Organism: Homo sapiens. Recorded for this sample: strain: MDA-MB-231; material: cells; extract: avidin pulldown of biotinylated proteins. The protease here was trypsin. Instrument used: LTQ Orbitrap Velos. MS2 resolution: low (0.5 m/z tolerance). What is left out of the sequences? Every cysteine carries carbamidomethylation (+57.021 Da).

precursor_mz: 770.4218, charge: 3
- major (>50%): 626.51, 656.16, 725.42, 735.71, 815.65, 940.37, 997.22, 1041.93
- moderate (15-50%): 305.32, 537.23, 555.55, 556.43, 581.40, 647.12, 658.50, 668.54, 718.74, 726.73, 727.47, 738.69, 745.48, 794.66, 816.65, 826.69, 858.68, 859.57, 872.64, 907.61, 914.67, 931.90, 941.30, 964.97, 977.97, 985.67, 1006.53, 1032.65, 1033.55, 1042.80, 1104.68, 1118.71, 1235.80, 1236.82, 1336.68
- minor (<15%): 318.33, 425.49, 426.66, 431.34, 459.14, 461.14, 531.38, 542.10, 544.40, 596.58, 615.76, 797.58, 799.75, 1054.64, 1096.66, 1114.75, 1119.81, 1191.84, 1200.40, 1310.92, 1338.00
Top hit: no reliable match
Measured neutral mass: 2308.244 Da